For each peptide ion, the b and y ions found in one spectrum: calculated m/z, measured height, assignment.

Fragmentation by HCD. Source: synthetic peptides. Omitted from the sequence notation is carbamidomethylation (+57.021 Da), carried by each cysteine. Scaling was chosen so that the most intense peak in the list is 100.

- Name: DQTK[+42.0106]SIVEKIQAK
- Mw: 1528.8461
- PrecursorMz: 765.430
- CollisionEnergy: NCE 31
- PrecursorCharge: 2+
mass | Relative | Annotation
147.1128 | 18 | y1
218.1499 | 24 | y2
244.0928 | 76 | b2
345.1405 | 20 | b3
346.2085 | 24 | y3
459.2926 | 24 | y4
515.2460 | 8 | b4
587.3875 | 27 | y5
593.3637 | 6 | y10 2+
643.8876 | 34 | y11 2+
707.9169 | 5 | y12 2+
716.4301 | 26 | y6
814.4305 | 5 | b7
815.4985 | 65 | y7
928.5826 | 30 | y8
1015.6146 | 100 | y9
1185.7201 | 25 | y10
1286.7678 | 24 | y11

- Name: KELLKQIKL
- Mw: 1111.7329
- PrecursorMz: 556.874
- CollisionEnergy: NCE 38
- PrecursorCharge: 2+
mass | Relative | Annotation
132.1019 | 24 | y1
258.1448 | 41 | b2
260.1969 | 100 | y2
371.2289 | 47 | b3
373.2809 | 18 | y3
484.3130 | 76 | b4
491.3264 | 18 | b8 2+
492.8262 | 6 | y8 2+
501.3395 | 35 | y4
629.4344 | 53 | y5
740.4665 | 35 | b6
742.5186 | 35 | y6
853.5505 | 47 | b7
855.6026 | 35 | y7
984.6452 | 24 | y8

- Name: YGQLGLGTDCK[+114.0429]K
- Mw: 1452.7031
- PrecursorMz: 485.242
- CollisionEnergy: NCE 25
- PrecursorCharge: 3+
mass | Relative | Annotation
147.1128 | 39 | y1
221.0921 | 46 | b2
349.1506 | 80 | b3
383.1816 | 57 | y5 2+
389.2507 | 16 | y2
411.6924 | 44 | y6 2+
462.2347 | 30 | b4
468.2344 | 29 | y7 2+
496.7451 | 36 | y8 2+
519.2562 | 57 | b5
549.2814 | 60 | y3
553.2872 | 41 | y9 2+
617.3165 | 42 | y10 2+
645.8271 | 34 | y11 2+
664.3083 | 70 | y4
689.3617 | 17 | b7
765.3560 | 49 | y5
822.3774 | 100 | y6
992.4830 | 24 | y8

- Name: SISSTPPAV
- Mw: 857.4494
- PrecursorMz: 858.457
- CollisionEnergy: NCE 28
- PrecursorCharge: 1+
mass | Relative | Annotation
201.1234 | 1 | b2
286.1761 | 5 | y3
288.1554 | 2 | b3
383.2289 | 100 | y4
484.2766 | 3 | y5

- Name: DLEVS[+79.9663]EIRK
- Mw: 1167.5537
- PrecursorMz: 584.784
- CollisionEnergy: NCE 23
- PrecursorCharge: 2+
mass | Relative | Annotation
147.1128 | 40 | y1
229.1183 | 86 | b2
303.2139 | 31 | y2
358.1609 | 100 | b3
406.2073 | 21 | y6 2+
416.2980 | 24 | y3
457.2293 | 23 | b4
470.7286 | 21 | y7 2+
527.2706 | 98 | y8 2+
545.3406 | 25 | y4
712.3389 | 83 | y5
811.4073 | 58 | y6
940.4500 | 47 | y7
1022.4554 | 23 | b8

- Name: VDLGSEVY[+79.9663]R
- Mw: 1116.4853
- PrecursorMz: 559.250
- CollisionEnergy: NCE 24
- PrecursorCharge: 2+
mass | Relative | Annotation
175.1190 | 3 | y1
215.1026 | 34 | b2
328.1867 | 15 | b3
367.1495 | 2 | y5 2+
385.2082 | 7 | b4
395.6602 | 1 | y6 2+
418.1486 | 12 | y2
452.2022 | 82 | y7 2+
472.2402 | 4 | b5
509.7157 | 7 | y8 2+
517.2170 | 17 | y3
601.2828 | 4 | b6
646.2596 | 17 | y4
700.3512 | 1 | b7
733.2916 | 38 | y5
790.3131 | 100 | y6
903.3972 | 43 | y7
1018.4241 | 24 | y8

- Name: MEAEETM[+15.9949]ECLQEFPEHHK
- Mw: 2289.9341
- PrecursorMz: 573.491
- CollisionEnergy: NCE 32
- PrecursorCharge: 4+
mass | Relative | Annotation
147.1128 | 23 | y1
261.0904 | 37 | b2
284.1717 | 15 | y2
324.1666 | 17 | y5 2+
332.1275 | 17 | b3
397.7008 | 14 | y6 2+
421.2306 | 16 | y3
461.1701 | 6 | b4
526.2514 | 6 | y8 2+
550.2732 | 4 | y4
582.7935 | 17 | y9 2+
590.2126 | 4 | b5
647.3260 | 100 | y5
662.8088 | 13 | y10 2+
691.2603 | 4 | b6
727.3301 | 22 | y11 2+
794.3944 | 28 | y6
800.8478 | 11 | y12 2+
923.4370 | 26 | y7
1051.4956 | 11 | y8

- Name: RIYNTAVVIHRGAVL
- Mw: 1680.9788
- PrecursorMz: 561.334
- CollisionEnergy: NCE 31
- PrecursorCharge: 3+
mass | Relative | Annotation
132.1019 | 15 | y1
231.1703 | 8 | y2
270.1924 | 3 | b2
274.1530 | 2 | b4 2+
324.6768 | 20 | b5 2+
326.6981 | 22 | y6 2+
360.1954 | 29 | b6 2+
383.2401 | 24 | y7 2+
409.7296 | 18 | b7 2+
432.7743 | 25 | y8 2+
459.2638 | 8 | b8 2+
482.3085 | 15 | y9 2+
515.3300 | 19 | y5
547.2987 | 18 | b4
568.3510 | 1 | y11 2+
584.3353 | 3 | b10 2+
648.3464 | 49 | b5
652.3889 | 87 | y6
662.3859 | 5 | b11 2+
690.8966 | 3 | b12 2+
719.3835 | 100 | b6
726.4152 | 25 | b13 2+
763.4461 | 2 | y14 2+
765.4730 | 85 | y7
775.9493 | 21 | b14 2+
818.4519 | 73 | b7
864.5414 | 71 | y8
917.5203 | 29 | b8
963.6098 | 26 | y9
1030.6044 | 6 | b9
1034.6470 | 3 | y10

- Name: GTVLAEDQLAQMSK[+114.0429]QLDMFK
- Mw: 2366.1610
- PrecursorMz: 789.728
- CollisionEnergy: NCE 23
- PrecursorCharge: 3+
mass | Relative | Annotation
147.1128 | 6 | y1
159.0764 | 3 | b2
258.1448 | 15 | b3
371.2289 | 10 | b4
425.2217 | 4 | y3
442.2660 | 9 | b5
540.2487 | 4 | y4
555.7842 | 4 | y8 2+
571.3086 | 3 | b6
685.3338 | 3 | y10 2+
720.8524 | 9 | y11 2+
777.3943 | 20 | y12 2+
781.3913 | 20 | y6
841.4236 | 7 | y13 2+
898.9371 | 14 | y14 2+
927.4782 | 4 | b9
963.4584 | 51 | y15 2+
998.9770 | 100 | y16 2+
1055.5190 | 63 | y17 2+
1105.0532 | 7 | y18 2+
1241.6017 | 4 | y9
1369.6603 | 3 | y10